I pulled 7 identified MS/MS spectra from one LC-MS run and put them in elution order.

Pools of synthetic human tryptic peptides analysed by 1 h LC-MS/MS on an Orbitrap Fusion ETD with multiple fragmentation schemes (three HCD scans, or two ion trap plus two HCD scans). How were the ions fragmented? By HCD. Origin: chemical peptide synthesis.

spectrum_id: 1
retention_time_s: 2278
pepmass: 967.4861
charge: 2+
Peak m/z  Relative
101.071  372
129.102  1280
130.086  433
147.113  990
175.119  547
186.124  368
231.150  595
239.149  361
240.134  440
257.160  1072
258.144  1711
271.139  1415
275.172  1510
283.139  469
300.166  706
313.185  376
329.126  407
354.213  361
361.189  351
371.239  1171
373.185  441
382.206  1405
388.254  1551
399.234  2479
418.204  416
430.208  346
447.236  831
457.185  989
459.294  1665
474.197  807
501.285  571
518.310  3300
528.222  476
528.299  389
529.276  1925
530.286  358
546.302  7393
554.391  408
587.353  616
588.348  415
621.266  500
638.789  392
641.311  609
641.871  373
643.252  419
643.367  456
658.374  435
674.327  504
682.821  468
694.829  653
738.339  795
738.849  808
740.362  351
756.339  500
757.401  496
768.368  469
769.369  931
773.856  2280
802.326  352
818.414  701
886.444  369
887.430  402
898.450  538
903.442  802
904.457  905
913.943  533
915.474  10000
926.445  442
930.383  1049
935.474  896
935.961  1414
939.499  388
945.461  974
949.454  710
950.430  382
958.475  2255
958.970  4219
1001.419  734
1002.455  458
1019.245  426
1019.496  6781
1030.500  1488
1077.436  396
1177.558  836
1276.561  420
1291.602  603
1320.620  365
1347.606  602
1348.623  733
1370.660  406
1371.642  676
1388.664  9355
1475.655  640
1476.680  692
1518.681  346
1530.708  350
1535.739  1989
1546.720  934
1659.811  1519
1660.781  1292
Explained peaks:
147.113	y_1+
275.172	y_2+
388.254	y_3+
459.294	y_4+
587.353	y_5+
818.414	y_7+
915.474	y_8+
1030.500	y_9+
1177.558	y_10+
1291.602	y_11+
1388.664	y_12+
694.829	y_12++
1535.739	y_13+
768.368	y_13++
903.442	y_16++
186.124	b_2+
300.166	b_3+
399.234	b_4+
546.302	b_5+
643.367	b_6+
757.401	b_7+
904.457	b_8+
1019.496	b_9+
1276.561	b_11+
638.789	b_11++
1347.606	b_12+
1475.655	b_13+
738.339	b_13++
1546.720	b_14+
773.856	b_14++
1659.811	b_15+
129.102	y_1-H2O+
130.086	y_1-NH3+
257.160	y_2-H2O+
258.144	y_2-NH3+
898.450	y_8-NH3+
1370.660	y_12-H2O+
1371.642	y_12-NH3+
1518.681	y_13-NH3+
283.139	b_3-NH3+
382.206	b_4-NH3+
528.299	b_5-H2O+
529.276	b_5-NH3+
740.362	b_7-NH3+
886.444	b_8-H2O+
887.430	b_8-NH3+
1002.455	b_9-NH3+
371.239	a_4+
518.310	a_5+
958.475	p-H2O++
958.970	p-NH3++
271.139	GNV internal
313.185	QAL internal
329.126	PC[+57.0215]A internal
361.189	NVF internal
418.204	GNVF internal
457.185	PC[+57.0215]AQ internal
474.197	PNFD internal
528.222	PC[+57.0215]AQA internal
641.311	PC[+57.0215]AQAL internal
101.071	imm(Q)
Match: KGNVFPNFDPC[+57.0215]AQALQK
Est. probability: 0.99
Next best: none in contention
Elemental formula: C86H132N24O25S
Share of listed intensity explained: 80%
Bond coverage: 16 of 16
Observed mass: 1932.958 Da
Order taken from the database: none

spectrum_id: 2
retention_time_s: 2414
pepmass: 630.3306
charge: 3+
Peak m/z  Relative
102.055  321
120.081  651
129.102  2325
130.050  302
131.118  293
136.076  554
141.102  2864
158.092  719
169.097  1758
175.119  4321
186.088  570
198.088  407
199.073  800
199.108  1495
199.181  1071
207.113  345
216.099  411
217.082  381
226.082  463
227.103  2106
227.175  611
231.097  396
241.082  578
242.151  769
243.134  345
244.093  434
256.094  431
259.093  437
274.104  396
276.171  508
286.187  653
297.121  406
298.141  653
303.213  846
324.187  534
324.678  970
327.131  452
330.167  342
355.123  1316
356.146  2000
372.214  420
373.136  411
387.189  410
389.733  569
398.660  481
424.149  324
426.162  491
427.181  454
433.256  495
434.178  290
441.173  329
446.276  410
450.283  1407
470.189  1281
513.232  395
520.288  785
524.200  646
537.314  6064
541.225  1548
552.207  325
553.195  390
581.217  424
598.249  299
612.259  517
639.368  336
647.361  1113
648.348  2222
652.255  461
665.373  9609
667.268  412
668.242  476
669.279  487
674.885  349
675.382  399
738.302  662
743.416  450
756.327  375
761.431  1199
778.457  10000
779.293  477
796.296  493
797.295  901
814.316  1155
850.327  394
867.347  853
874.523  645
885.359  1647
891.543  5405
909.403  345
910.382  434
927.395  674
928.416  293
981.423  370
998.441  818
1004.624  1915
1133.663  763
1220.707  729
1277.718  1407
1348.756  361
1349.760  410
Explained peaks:
175.119	y_1+
303.213	y_2+
450.283	y_3+
537.314	y_4+
665.373	y_5+
778.457	y_6+
389.733	y_6++
891.543	y_7+
446.276	y_7++
1004.624	y_8+
1133.663	y_9+
1220.707	y_10+
1277.718	y_11+
639.368	y_11++
1348.756	y_12+
674.885	y_12++
169.097	b_2+
298.141	b_3+
427.181	b_4+
541.225	b_5+
612.259	b_6+
669.279	b_7+
885.359	b_9+
998.441	b_10+
158.092	y_1-NH3+
286.187	y_2-NH3+
433.256	y_3-NH3+
520.288	y_4-NH3+
647.361	y_5-H2O+
648.348	y_5-NH3+
324.187	y_5-H2O++
324.678	y_5-NH3++
761.431	y_6-NH3+
874.523	y_7-NH3+
524.200	b_5-NH3+
652.255	b_7-NH3+
738.302	b_8-H2O+
867.347	b_9-H2O+
981.423	b_10-NH3+
141.102	a_2+
513.232	a_5+
186.088	NA internal
198.088	QS-H2O internal
199.073	SE-H2O internal
199.108	PE-CO internal
199.181	LL-CO internal
216.099	QS internal
217.082	SE internal
226.082	EN-H2O internal
227.103	PE internal
227.175	LL internal
231.097	EE-CO internal
241.082	EE-H2O internal
242.151	LQ internal
243.134	EL internal
244.093	EN internal
256.094	GSE-H2O internal
259.093	EE internal
274.104	GSE internal
276.171	FK internal
330.167	SEL internal
355.123	EEN-H2O internal
356.146	PEE internal
373.136	EEN internal
387.189	GSEL internal
470.189	PEEN internal
598.249	PEENAG internal
102.055	imm(E)
120.081	imm(F)
675.382	y_12++ isotope
1349.760	y_12+ isotope
Match: APEENAGSELLLQSFKR
Est. probability: 0.99
Next best: none in contention
Elemental formula: C82H133N23O28
Share of listed intensity explained: 85%
Bond coverage: 15 of 16
Observed mass: 1887.970 Da
Order taken from the database: A1-P2

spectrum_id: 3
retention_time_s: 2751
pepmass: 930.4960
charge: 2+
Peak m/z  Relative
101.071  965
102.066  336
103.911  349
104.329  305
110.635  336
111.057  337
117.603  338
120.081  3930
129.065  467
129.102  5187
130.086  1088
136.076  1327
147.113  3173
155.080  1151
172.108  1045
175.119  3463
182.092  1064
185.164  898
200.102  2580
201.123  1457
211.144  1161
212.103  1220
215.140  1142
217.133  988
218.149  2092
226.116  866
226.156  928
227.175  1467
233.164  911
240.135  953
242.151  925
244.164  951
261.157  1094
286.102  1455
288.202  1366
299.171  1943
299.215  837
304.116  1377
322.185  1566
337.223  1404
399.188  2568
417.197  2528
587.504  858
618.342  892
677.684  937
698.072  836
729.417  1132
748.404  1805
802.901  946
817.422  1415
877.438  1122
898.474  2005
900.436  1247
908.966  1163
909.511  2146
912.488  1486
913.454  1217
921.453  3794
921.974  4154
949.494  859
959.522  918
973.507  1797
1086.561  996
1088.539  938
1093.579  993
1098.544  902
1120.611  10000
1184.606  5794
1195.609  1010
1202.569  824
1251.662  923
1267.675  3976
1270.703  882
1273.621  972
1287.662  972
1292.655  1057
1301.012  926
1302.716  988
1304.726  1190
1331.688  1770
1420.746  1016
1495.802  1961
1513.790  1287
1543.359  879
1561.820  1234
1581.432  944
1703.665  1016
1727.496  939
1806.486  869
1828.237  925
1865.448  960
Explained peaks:
147.113	y_1+
218.149	y_2+
1120.611	y_9+
1304.726	y_11+
1561.820	y_14+
200.102	b_2+
299.171	b_3+
1513.790	b_14+
129.102	y_1-H2O+
130.086	y_1-NH3+
201.123	y_2-NH3+
182.092	b_2-H2O+
1495.802	b_14-H2O+
748.404	b_14-H2O++
101.071	a_1+
172.108	a_2+
921.974	p-NH3++
242.151	AVA internal
120.081	imm(F)
Match: QAVAADALERDLFLEAK
Est. probability: 0.90
Next best: none in contention
Elemental formula: C82H134N22O27
Share of listed intensity explained: 34%
Bond coverage: 7 of 16
Observed mass: 1858.977 Da
Order taken from the database: Q1-A2, A4-D6, A7-L8, E9-L14

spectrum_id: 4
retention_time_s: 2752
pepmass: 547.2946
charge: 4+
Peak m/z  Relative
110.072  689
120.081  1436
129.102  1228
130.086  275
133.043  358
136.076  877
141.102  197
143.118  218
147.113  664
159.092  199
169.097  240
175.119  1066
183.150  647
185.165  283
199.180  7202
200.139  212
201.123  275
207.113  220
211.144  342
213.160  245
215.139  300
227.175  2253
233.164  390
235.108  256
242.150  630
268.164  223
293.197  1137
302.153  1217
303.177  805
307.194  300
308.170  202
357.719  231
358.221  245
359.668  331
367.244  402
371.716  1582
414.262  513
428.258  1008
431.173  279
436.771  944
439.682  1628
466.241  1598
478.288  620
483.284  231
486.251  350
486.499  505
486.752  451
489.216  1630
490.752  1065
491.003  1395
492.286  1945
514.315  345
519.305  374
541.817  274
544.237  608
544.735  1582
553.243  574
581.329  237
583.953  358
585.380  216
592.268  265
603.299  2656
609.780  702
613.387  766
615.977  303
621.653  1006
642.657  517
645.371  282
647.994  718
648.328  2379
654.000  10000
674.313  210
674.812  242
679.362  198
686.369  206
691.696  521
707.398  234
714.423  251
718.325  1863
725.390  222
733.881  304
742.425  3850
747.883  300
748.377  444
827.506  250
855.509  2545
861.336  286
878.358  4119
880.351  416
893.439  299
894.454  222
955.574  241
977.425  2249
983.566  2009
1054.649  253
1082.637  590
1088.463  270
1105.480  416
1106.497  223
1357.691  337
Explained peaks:
175.119	y_1+
303.177	y_2+
466.241	y_3+
603.299	y_4+
302.153	y_4++
718.325	y_5+
359.668	y_5++
878.358	y_6+
439.682	y_6++
977.425	y_7+
489.216	y_7++
1105.480	y_8+
553.243	y_8++
674.313	y_10++
583.953	y_13+++
621.653	y_14+++
654.000	y_15+++
490.752	y_15++++
691.696	y_16+++
227.175	b_2+
861.336	y_6-NH3+
431.173	y_6-NH3++
1088.463	y_8-NH3+
544.237	y_8-H2O++
544.735	y_8-NH3++
199.180	a_2+
183.150	LP-CO internal
211.144	LP internal
242.150	LQ internal
367.244	PLR internal
514.315	PLRF internal
742.425	PLRFVE internal
110.072	imm(H)
120.081	imm(F)
133.043	imm(C(cam))
136.076	imm(Y)
491.003	y_15++++ isotope
674.812	y_10++ isotope
Match: ILPLRFVELQVC[+57.0215]DHYQR
Est. probability: 0.99
Next best: none in contention
Elemental formula: C99H156N28O26S
Share of listed intensity explained: 64%
Bond coverage: 13 of 16
Observed mass: 2185.149 Da
Order taken from the database: R5-V7, E8-L9

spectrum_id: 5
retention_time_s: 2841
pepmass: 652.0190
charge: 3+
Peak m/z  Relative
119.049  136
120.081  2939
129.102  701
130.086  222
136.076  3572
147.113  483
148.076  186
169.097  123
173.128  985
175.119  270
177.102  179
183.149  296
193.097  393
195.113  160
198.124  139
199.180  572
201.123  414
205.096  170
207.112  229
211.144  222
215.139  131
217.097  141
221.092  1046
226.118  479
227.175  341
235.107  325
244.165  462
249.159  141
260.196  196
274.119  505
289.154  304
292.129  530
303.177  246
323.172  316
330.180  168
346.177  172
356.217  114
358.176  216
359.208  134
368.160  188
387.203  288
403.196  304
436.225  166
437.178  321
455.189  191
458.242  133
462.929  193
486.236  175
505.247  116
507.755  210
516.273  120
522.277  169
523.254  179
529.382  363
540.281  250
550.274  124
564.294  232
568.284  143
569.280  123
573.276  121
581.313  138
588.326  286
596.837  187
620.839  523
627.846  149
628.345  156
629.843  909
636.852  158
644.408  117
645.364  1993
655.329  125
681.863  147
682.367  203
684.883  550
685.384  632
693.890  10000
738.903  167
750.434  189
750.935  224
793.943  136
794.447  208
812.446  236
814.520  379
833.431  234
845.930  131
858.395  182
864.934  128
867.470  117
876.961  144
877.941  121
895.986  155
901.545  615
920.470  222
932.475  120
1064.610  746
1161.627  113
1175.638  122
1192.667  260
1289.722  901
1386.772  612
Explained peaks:
147.113	y_1+
260.196	y_2+
529.382	y_4+
644.408	y_5+
814.520	y_7+
901.545	y_8+
1064.610	y_9+
1192.667	y_10+
596.837	y_10++
1289.722	y_11+
645.364	y_11++
1386.772	y_12+
693.890	y_12++
750.434	y_13++
793.943	y_14++
895.986	y_16++
221.092	b_2+
368.160	b_3+
455.189	b_4+
129.102	y_1-H2O+
130.086	y_1-NH3+
1175.638	y_10-NH3+
588.326	y_10-NH3++
636.852	y_11-NH3++
684.883	y_12-H2O++
685.384	y_12-NH3++
437.178	b_4-H2O+
193.097	a_2+
173.128	SL-CO internal
177.102	GF-CO internal
183.149	LP-CO internal
195.113	PP internal
198.124	PQ-CO internal
199.180	II-CO internal
201.123	SL internal
205.096	GF internal
207.112	FS-CO internal
211.144	LP internal
217.097	FS-H2O internal
226.118	PQ internal
227.175	II internal
235.107	FS internal
292.129	QY internal
323.172	PPQ internal
486.236	PPQY internal
120.081	imm(F)
136.076	imm(Y)
750.935	y_13++ isotope
794.447	y_14++ isotope
Match: YGFSLPPQYSGLDRIIK
Est. probability: 0.99
Next best: none in contention
Elemental formula: C92H140N22O25
Share of listed intensity explained: 77%
Bond coverage: 14 of 16
Observed mass: 1953.035 Da
Order taken from the database: G11-L12, R14-I15

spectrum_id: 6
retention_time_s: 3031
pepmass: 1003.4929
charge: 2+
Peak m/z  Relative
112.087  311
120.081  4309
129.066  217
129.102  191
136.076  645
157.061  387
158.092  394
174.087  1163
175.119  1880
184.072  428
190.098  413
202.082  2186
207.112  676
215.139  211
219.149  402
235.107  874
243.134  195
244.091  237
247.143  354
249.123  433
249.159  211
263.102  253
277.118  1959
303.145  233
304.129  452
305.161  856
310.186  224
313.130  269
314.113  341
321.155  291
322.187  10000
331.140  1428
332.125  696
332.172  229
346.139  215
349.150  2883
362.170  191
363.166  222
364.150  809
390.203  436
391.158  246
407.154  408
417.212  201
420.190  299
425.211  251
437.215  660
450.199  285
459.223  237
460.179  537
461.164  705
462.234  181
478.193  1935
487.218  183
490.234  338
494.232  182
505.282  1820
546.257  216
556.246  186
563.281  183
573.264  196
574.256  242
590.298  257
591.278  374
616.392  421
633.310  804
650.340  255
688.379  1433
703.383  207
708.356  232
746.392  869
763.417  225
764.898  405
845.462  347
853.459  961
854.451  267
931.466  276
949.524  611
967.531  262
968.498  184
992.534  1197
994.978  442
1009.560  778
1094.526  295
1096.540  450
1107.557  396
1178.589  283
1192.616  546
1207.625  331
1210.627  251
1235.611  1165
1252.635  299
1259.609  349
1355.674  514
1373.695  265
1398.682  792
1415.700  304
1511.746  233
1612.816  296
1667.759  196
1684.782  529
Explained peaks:
175.119	y_1+
322.187	y_2+
437.215	y_3+
650.340	y_5+
763.417	y_6+
1009.560	y_8+
505.282	y_8++
1252.635	y_11+
1415.700	y_12+
708.356	y_12++
764.898	y_13++
202.082	b_2+
349.150	b_3+
478.193	b_4+
591.278	b_5+
1684.782	b_15+
158.092	y_1-NH3+
305.161	y_2-NH3+
420.190	y_3-NH3+
633.310	y_5-NH3+
746.392	y_6-NH3+
845.462	y_7-NH3+
992.534	y_8-NH3+
1107.557	y_9-NH3+
1178.589	y_10-NH3+
1235.611	y_11-NH3+
1398.682	y_12-NH3+
184.072	b_2-H2O+
331.140	b_3-H2O+
332.125	b_3-NH3+
460.179	b_4-H2O+
461.164	b_4-NH3+
573.264	b_5-H2O+
574.256	b_5-NH3+
1667.759	b_15-NH3+
174.087	a_2+
321.155	a_3+
450.199	a_4+
563.281	a_5+
994.978	p-NH3++
129.066	GA internal
207.112	SF-CO internal
215.139	EL-CO internal
219.149	FV-CO internal
235.107	SF internal
243.134	EL internal
244.091	GAD internal
247.143	FV internal
249.123	FE-CO internal
263.102	DF internal
277.118	FE internal
346.139	SFE-H2O internal
362.170	DFV internal
364.150	SFE internal
390.203	FEL internal
391.158	GADF internal
407.154	YGAD internal
112.087	imm(R-NH3)
120.081	imm(F)
136.076	imm(Y)
Match: NSFELYGADFVLGRDFR
Est. probability: 0.99
Next best: none in contention
Elemental formula: C92H132N24O27
Share of listed intensity explained: 79%
Bond coverage: 11 of 16
Observed mass: 2004.971 Da
Order taken from the database: N1-S2, G7-D9, F10-V11, G13-R14

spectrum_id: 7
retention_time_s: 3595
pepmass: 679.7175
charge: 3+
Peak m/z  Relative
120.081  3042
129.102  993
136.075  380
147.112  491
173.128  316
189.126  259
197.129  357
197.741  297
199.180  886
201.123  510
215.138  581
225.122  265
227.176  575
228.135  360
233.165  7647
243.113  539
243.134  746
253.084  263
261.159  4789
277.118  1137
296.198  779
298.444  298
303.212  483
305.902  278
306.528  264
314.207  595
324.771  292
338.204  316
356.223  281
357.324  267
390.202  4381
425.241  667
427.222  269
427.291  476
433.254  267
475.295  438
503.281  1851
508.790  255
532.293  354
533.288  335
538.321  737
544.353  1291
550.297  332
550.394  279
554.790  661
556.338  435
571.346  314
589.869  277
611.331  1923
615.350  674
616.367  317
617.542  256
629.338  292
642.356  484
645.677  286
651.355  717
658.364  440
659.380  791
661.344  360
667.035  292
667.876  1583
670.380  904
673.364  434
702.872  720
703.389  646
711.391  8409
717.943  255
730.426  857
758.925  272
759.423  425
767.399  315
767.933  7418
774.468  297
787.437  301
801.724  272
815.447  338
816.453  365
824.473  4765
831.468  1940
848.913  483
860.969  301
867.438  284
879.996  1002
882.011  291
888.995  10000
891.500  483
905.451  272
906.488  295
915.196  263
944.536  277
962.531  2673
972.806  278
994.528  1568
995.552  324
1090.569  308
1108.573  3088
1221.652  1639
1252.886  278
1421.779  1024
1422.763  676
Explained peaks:
147.112	y_1+
303.212	y_2+
544.353	y_4+
659.380	y_5+
730.426	y_6+
831.468	y_7+
994.528	y_8+
1108.573	y_9+
554.790	y_9++
1221.652	y_10+
611.331	y_10++
667.876	y_11++
1421.779	y_12+
711.391	y_12++
767.933	y_13++
824.473	y_14++
888.995	y_15++
962.531	y_16++
261.159	b_2+
390.202	b_3+
503.281	b_4+
616.367	b_5+
129.102	y_1-H2O+
642.356	y_5-NH3+
1090.569	y_9-H2O+
702.872	y_12-NH3++
758.925	y_13-H2O++
759.423	y_13-NH3++
879.996	y_15-H2O++
233.165	a_2+
173.128	IS-CO internal
199.180	LI-CO internal
201.123	IS internal
215.138	EL-CO internal
225.122	EL-H2O internal
227.176	LI internal
228.135	LN internal
243.134	EL internal
277.118	FE internal
296.198	LIS-H2O internal
314.207	LIS internal
427.291	LISL internal
120.081	imm(F)
136.075	imm(Y)
Match: LFELISLLNYTADQIRK
Est. probability: 0.99
Next best: none in contention
Elemental formula: C94H153N23O27
Share of listed intensity explained: 80%
Bond coverage: 15 of 16
Observed mass: 2036.131 Da
Order taken from the database: Q14-I15